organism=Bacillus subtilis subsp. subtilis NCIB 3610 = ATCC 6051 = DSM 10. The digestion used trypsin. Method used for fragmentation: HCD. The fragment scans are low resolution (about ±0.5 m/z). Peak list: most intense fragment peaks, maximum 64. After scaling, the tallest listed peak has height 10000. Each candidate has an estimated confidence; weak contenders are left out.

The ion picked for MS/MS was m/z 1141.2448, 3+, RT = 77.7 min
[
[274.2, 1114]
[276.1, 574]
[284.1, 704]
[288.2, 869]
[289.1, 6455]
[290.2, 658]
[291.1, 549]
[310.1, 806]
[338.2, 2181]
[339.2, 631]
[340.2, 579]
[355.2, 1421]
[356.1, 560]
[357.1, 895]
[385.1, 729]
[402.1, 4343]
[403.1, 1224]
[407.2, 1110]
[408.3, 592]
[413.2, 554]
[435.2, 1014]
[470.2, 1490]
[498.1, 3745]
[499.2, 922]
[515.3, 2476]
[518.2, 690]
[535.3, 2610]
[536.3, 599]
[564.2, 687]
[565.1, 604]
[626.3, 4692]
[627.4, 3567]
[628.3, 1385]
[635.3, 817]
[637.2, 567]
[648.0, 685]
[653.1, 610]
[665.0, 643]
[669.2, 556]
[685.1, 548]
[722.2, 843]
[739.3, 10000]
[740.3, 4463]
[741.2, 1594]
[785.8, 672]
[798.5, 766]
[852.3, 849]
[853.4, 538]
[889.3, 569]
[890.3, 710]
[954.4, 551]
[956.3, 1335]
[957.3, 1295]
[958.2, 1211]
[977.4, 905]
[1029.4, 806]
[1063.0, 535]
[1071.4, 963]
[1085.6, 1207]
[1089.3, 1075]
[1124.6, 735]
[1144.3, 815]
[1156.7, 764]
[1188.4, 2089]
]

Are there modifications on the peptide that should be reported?
Yes. Reportable: cyclisation to pyroglutamate on the N-terminus and carbamidomethylation on C4.

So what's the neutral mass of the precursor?
3420.713 Da, found by subtracting 1.00728 from the m/z and multiplying the difference by 3.

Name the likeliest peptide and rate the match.
(-17.03)-QILC(+57.02)QLLPVSYAFHSSLIDPAESAYAEFLR - 99%

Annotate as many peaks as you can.
739.3 b6 | 626.3 b5 | 740.3 b6 isotope | 498.1 b4 | 338.2 b3 | 470.2 a4 | 956.3 y8 | 1085.6 y9 | 435.2 y3 | 499.2 b4 isotope | 288.2 y2 | 852.3 b7 or y7-NH3 | 635.3 y5 | 1144.3 y20++ | 310.1 a3 | 798.5 y6 | 1124.6 b20-H2O++ | 564.2 y4

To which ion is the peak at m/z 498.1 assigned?
Identity of m/z 498.1: b4 - the first 4 residues (QILC), charge 1+.

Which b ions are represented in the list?
b3, b4, b5 and b6.

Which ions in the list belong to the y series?
y2, y3, y4, y5, y6, y8, y9 and y20.